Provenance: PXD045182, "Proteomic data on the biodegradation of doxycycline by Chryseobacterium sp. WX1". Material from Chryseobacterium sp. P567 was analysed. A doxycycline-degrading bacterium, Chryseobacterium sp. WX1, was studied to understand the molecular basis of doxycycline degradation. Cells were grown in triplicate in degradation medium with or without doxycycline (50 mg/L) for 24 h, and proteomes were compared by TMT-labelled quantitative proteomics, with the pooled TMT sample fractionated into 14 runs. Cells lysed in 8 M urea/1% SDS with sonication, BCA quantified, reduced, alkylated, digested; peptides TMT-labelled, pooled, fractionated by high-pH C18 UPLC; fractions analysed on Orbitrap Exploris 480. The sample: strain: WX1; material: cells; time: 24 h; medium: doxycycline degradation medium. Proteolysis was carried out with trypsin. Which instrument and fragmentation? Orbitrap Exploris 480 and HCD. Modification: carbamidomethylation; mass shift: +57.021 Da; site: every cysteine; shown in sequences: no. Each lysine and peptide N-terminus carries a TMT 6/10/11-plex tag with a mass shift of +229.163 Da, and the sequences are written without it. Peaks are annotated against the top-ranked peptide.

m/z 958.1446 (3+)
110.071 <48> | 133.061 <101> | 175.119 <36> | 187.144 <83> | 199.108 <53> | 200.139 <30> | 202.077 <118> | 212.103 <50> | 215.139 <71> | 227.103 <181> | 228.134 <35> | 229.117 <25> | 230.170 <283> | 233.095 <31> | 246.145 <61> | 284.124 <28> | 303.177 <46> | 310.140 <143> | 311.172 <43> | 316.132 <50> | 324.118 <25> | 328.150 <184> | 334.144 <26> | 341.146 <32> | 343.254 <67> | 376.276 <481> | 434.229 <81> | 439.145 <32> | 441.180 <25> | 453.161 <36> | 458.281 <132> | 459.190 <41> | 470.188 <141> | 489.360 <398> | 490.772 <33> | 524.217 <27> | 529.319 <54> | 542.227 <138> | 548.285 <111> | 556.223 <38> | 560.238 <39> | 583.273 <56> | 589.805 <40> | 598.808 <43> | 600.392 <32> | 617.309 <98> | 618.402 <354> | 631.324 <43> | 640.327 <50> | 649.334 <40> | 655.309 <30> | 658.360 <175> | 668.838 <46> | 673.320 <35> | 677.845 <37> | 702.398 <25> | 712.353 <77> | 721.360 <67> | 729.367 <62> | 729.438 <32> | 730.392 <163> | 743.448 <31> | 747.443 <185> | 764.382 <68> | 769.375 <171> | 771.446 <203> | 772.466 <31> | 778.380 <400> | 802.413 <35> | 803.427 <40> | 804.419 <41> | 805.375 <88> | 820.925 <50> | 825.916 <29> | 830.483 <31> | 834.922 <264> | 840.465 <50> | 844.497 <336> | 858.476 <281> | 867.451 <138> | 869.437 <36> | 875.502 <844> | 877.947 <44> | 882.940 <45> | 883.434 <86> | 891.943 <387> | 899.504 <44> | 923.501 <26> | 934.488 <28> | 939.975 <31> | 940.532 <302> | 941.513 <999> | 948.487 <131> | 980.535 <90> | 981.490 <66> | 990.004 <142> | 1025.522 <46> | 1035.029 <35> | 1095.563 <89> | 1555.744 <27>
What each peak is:
m/z 133.061: y1 +N
m/z 246.145: y2 +L
m/z 805.375: y7
m/z 617.309: b4
m/z 730.392: b5 +I
m/z 867.451: b6 +H
m/z 434.229: b6(2+)
m/z 980.535: b7 +L
m/z 490.772: b7(2+)
m/z 1095.563: b8 +D
m/z 548.285: b8(2+)
m/z 598.808: b9(2+) +T
m/z 649.334: b10(2+) +T
m/z 677.845: b11(2+) +G
m/z 721.360: b12(2+) +S
m/z 1555.744: b13 +N
m/z 778.380: b13(2+)
m/z 834.922: b14(2+) +I
m/z 891.943: b15(2+) +N
m/z 948.487: b16(2+) +I
m/z 228.134: y2-H2O
m/z 229.117: y2-NH3
m/z 589.805: b9-H2O(2+)
m/z 640.327: b10-H2O(2+)
m/z 668.838: b11-H2O(2+)
m/z 712.353: b12-H2O(2+)
m/z 769.375: b13-H2O(2+)
m/z 825.916: b14-H2O(2+)
m/z 882.940: b15-H2O(2+)
m/z 883.434: b15-NH3(2+)
m/z 939.975: b16-NH3(2+)
m/z 990.004: b17-H2O(2+)
m/z 1025.522: b18-H2O(2+)
m/z 702.398: a5
m/z 310.140: int(PET-H2O)
m/z 316.132: int(TMT-H2O)
m/z 328.150: int(PET)
m/z 334.144: int(TMT)
m/z 459.190: int(PETM)
m/z 560.238: int(PETMT)
m/z 673.320: int(PETMTL)
m/z 110.071: immonium H
m/z 230.170: tag ion
Peptide candidates:
1. SGNEIHLDTTGSNINITAPETMTLN, very strong
Theoretical neutral mass: 2871.4123 Da
Mass error: -0.1 ppm
Bond coverage: 16 of 24
Protein: Vgr family protein (EU348_11690, A0A411DN57)
Location: 516-540
Neutral mass: 2871.412 Da
Order taken from the database: S1-E4, T17-A18, P19-T23